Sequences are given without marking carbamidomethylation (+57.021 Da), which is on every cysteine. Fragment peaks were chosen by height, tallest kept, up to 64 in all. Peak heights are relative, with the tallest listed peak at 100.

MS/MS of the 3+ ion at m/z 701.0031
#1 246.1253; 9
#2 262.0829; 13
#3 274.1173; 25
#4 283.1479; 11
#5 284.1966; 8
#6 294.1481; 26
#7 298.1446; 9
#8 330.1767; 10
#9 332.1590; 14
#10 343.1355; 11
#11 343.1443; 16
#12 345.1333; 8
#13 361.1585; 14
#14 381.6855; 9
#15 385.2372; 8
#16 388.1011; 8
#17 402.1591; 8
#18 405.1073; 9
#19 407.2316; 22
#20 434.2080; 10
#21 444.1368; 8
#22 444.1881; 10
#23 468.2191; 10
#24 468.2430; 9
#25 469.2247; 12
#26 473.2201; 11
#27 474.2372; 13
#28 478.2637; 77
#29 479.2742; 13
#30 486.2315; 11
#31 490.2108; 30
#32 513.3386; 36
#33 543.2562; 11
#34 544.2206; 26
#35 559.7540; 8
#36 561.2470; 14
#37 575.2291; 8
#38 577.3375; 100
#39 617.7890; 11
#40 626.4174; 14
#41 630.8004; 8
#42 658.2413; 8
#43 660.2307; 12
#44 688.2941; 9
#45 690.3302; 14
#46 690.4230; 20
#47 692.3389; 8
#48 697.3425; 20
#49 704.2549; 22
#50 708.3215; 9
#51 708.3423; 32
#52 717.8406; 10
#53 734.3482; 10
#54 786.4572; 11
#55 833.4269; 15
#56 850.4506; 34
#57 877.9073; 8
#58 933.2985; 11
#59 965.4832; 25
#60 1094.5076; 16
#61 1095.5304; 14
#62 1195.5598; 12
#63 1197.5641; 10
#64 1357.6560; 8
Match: VTCISFPTTEDCIVAIM[Oxidation]K - 99%
PTMs: oxidation on M17; Formula: C90H149N21O30S3; Calculated monoisotopic mass: 2099.9941 Da; Error: -3.2 ppm; Cleavages seen: 12 of 17; Protein match: Lactotransferrin (Ltf, P08071); Location: 387-404; Species: Mus musculus; Observed mass: 2099.987 Da
Peak labels:
#1 246.1253; 9 none
#2 262.0829; 13 none
#3 274.1173; 25 none
#4 283.1479; 11 none
#5 284.1966; 8 internal IVA
#6 294.1481; 26 y2
#7 298.1446; 9 none
#8 330.1767; 10 none
#9 332.1590; 14 internal SFP
#10 343.1355; 11 none
#11 343.1443; 16 b3-H2O
#12 345.1333; 8 none
#13 361.1585; 14 b3
#14 381.6855; 9 none
#15 385.2372; 8 none
#16 388.1011; 8 none
#17 402.1591; 8 none
#18 405.1073; 9 internal EDC
#19 407.2316; 22 y3
#20 434.2080; 10 none
#21 444.1368; 8 none
#22 444.1881; 10 none
#23 468.2191; 10 none
#24 468.2430; 9 none
#25 469.2247; 12 none
#26 473.2201; 11 none
#27 474.2372; 13 b4
#28 478.2637; 77 y4
#29 479.2742; 13 none
#30 486.2315; 11 none
#31 490.2108; 30 none
#32 513.3386; 36 y5-CH4SO
#33 543.2562; 11 b5-H2O
#34 544.2206; 26 internal PTTED
#35 559.7540; 8 none
#36 561.2470; 14 none
#37 575.2291; 8 none
#38 577.3375; 100 y5
#39 617.7890; 11 none
#40 626.4174; 14 none
#41 630.8004; 8 none
#42 658.2413; 8 none
#43 660.2307; 12 none
#44 688.2941; 9 none
#45 690.3302; 14 b6-H2O
#46 690.4230; 20 y6
#47 692.3389; 8 none
#48 697.3425; 20 y12++
#49 704.2549; 22 internal PTTEDC
#50 708.3215; 9 none
#51 708.3423; 32 b6
#52 717.8406; 10 none
#53 734.3482; 10 none
#54 786.4572; 11 y7-CH4SO
#55 833.4269; 15 y7-NH3
#56 850.4506; 34 y7
#57 877.9073; 8 none
#58 933.2985; 11 none
#59 965.4832; 25 y8
#60 1094.5076; 16 y9
#61 1095.5304; 14 none
#62 1195.5598; 12 y10
#63 1197.5641; 10 none
#64 1357.6560; 8 none

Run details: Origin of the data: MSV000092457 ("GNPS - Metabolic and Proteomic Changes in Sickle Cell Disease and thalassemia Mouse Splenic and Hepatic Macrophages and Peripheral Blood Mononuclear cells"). The sample originates from Mus musculus. The sample: material: spleen macrophages; health: beta-thalassemia; genotype: Hbbth3/+ (heterozygous beta1/beta2 globin deletion). Enzymatic digestion was performed using trypsin. The mass spectrometer used for acquisition was timsTOF Pro 2.